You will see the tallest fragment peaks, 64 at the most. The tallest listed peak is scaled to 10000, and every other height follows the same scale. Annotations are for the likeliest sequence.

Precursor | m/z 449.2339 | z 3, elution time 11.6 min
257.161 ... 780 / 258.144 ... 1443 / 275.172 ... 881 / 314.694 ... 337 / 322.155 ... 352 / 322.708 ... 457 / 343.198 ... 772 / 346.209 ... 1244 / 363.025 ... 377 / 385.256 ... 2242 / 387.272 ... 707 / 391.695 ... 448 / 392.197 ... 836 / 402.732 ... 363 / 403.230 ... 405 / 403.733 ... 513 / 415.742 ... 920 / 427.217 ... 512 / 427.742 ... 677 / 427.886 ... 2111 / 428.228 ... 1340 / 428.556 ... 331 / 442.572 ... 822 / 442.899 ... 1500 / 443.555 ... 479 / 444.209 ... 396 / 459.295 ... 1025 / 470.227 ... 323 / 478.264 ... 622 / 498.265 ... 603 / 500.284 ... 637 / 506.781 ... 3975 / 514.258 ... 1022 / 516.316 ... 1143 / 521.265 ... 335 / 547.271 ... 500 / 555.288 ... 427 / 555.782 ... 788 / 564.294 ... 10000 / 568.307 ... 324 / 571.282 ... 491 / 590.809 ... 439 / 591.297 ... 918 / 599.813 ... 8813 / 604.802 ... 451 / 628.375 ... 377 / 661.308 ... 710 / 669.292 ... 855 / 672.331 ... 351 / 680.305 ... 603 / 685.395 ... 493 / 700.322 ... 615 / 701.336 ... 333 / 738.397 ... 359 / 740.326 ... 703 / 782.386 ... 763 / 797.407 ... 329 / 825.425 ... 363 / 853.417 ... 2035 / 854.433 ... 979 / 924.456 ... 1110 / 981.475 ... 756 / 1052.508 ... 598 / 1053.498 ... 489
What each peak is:
  275.172 y2 +QK
  346.209 y3 +A
  459.295 y4 +L
  685.395 y6 +PE
  343.198 y6(2+)
  506.781 y9(2+) +GRN
  564.294 y10(2+) +D
  599.813 y11(2+) +A
  661.308 b6
  444.209 b8(2+) +PE
  257.161 y2-H2O
  258.144 y2-NH3
  498.265 y9-NH3(2+)
  555.288 y10-H2O(2+)
  555.782 y10-NH3(2+)
  590.809 y11-H2O(2+)
  322.155 b6-H2O(2+)
  591.297 b11-H2O(2+)
  443.555 parent-NH3(3+)
What it could be:
* FADGRNPELAQK [secure]
Calculated mass: 1344.6786 Da; Error: +0.9 ppm; Bonds covered: 7 of 11; Neutral mass: 1344.680 Da; Peptide ends: one end was not made by the enzyme; Stretches of unproven order: G4-N6, P7-E8, Q11-K12

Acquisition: Species: Myxococcus xanthus DK 1622. Conditions of this sample: strain: DK1622 background; material: cells. Proteolytic enzyme: trypsin. Mass spectrometer Orbitrap Exploris 480, fragmentation HCD.